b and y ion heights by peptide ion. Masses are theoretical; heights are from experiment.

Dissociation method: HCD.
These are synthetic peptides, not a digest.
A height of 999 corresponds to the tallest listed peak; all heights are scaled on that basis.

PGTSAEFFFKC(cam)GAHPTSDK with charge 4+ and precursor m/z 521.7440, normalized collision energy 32
147.113 405 y1
155.081 392 b2
256.129 190 b3
262.140 67 y2
274.140 582 y5^2
342.669 95 y6^2
343.161 62 b4
349.172 123 y3
367.510 47 y10^3
406.698 34 y8^2
414.198 129 b5
416.533 114 y11^3
450.219 191 y4
465.556 91 y12^3
486.714 270 y9^2
513.235 202 b14^3
514.578 277 y13^3
543.241 358 b6
547.272 999 y5
550.761 419 y10^2
557.593 40 y14^3
581.272 164 y15^3
610.282 280 y16^3
624.296 475 y11^2
643.965 170 y17^3
646.621 210 b18^3
662.972 408 y18^3
684.331 115 y6
690.309 204 b7
697.830 377 y12^2
755.368 83 y7
769.348 100 b14^2
771.364 299 y13^2
812.390 113 y8
835.885 144 y14^2
837.378 87 b8
871.404 158 y15^2
914.920 188 y16^2
972.420 152 y9
984.446 41 b9
1100.515 49 y10

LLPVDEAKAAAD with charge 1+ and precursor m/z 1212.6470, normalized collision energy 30
227.175 82 b2
324.228 84 b3
475.251 462 y5
546.288 211 y6
667.366 133 b6
675.331 121 y7
738.403 330 b7
790.358 162 y8
866.498 140 b8
937.535 999 b9
986.479 666 y10
1008.572 701 b10
1079.609 292 b11

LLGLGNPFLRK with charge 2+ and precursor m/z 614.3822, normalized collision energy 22
147.113 65 y1
227.175 325 b2
284.197 274 b3
303.214 84 y2
397.281 114 b4
416.245 20 y7^2
416.298 23 y3
454.302 46 b5
472.787 108 y8^2
501.298 999 y9^2
541.329 83 b10^2
557.840 412 y10^2
563.366 23 y4
568.345 99 b6
660.419 389 y5
774.462 128 y6
831.484 444 y7
925.551 20 b9
944.568 35 y8
1001.589 491 y9
1081.652 50 b10
1114.673 13 y10

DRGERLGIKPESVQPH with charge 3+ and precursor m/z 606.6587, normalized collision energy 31
156.077 392 y1
253.130 576 y2
397.196 15 y7^2
480.257 13 y4
513.296 52 b9^2
626.344 36 b11^2
669.860 21 b12^2
719.394 151 b13^2
783.423 999 b14^2
793.384 15 y7

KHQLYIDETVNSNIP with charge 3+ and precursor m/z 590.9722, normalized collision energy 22
116.071 619 y1
229.155 18 y2
392.229 13 b6^2
514.264 15 b8^2
564.788 31 b9^2
614.322 47 b10^2
670.367 20 b5
671.344 100 b11^2
714.859 124 b12^2
771.881 920 b13^2
783.451 31 b6
828.423 999 b14^2
898.478 16 b7
1128.568 12 b9
1227.637 23 b10

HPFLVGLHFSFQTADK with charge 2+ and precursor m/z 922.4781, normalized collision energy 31
147.113 96 y1
235.119 999 b2
262.140 125 y2
333.177 143 y3
382.187 56 b3
434.225 197 y4
495.271 66 b4
562.283 65 y5
594.340 49 b5
625.812 28 y11^2
651.361 22 b6
675.346 23 y12^2
705.870 25 b12^2
709.352 66 y6
731.888 33 y13^2
764.445 92 b7
791.912 22 b14^2
796.384 136 y7
805.422 67 y14^2
849.425 31 b15^2
853.949 307 y15^2
901.504 61 b8
943.452 136 y8
1048.573 42 b9
1080.511 204 y9
1135.605 37 b10
1193.595 46 y10
1250.616 222 y11
1349.685 129 y12
1462.769 142 y13
1609.837 193 y14
1706.890 53 y15

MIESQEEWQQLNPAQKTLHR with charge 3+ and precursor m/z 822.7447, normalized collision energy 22
175.119 20 y1
245.132 442 b2
312.178 19 y2
374.174 204 b3
461.206 55 b4
475.780 145 y8^2
526.310 7 y4
532.802 80 y9^2
589.265 36 b5
589.344 18 y10^2
653.373 52 y11^2
717.402 87 y12^2
810.442 154 y13^2
847.350 37 b7
874.963 185 y14^2
939.484 328 y15^2
950.553 27 y8
1003.514 137 y16^2
1033.430 15 b8
1047.030 497 y17^2
1064.596 11 y9
1111.551 999 y18^2
1146.557 13 b19^2
1161.488 14 b9
1168.093 103 y19^2
1289.547 12 b10
1402.631 17 b11
1516.674 20 b12

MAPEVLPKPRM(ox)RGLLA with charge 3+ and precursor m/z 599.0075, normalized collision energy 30
203.085 176 b2
203.139 17 y2
433.744 45 b8^2
577.845 314 y10^2
634.387 239 y11^2
683.921 627 y12^2
748.443 424 y13^2
796.969 999 y14^2
832.482 147 y7
832.487 147 y15^2

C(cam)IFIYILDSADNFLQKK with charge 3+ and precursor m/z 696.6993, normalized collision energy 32
147.113 282 y1
274.122 999 b2
275.208 93 y2
403.266 110 y3
421.190 505 b3
482.267 40 y8^2
516.350 81 y4
525.783 86 y9^2
534.274 116 b4
583.296 191 y10^2
639.838 293 y11^2
696.380 526 y12^2
777.462 127 y6
777.912 541 y13^2
810.422 163 b6
834.454 314 y14^2
892.489 197 y7
907.988 400 y15^2
963.526 123 y8
964.530 93 y16^2
1050.558 245 y9
1165.585 411 y10
1278.669 297 y11
1391.753 63 y12
1554.816 75 y13

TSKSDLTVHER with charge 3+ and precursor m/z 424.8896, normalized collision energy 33
175.119 329 y1
189.087 79 b2
221.114 329 y3^2
260.124 13 b5^2
270.648 93 y4^2
304.162 290 y2
317.182 11 b3
321.172 88 y5^2
377.714 96 y6^2
404.214 52 b4
435.227 105 y7^2
441.220 999 y3
478.743 220 y8^2
519.241 112 b5
540.289 527 y4
542.791 144 y9^2
586.307 72 y10^2
632.325 110 b6
641.337 476 y5
733.373 47 b7
754.421 195 y6
956.480 291 y8

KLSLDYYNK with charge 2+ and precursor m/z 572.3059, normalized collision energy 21
147.113 110 y1
242.186 232 b2
261.156 133 y2
294.145 66 y4^2
557.329 324 b5
587.282 325 y4
702.309 109 y5
720.393 67 b6
815.393 39 y6
883.456 202 b7
902.425 999 y7
997.499 176 b8
1015.509 816 y8

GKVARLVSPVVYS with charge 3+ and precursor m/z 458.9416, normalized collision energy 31
106.050 493 y1
186.124 128 b2
269.113 615 y2
285.192 32 b3
362.745 27 b7^2
368.182 17 y3
406.261 217 b8^2
454.787 848 b9^2
504.322 999 b10^2
512.330 30 b5
553.856 372 b11^2
625.414 33 b6
635.388 18 b12^2
724.483 183 b7
811.515 180 b8
908.568 29 b9
1007.636 610 b10
1106.704 134 b11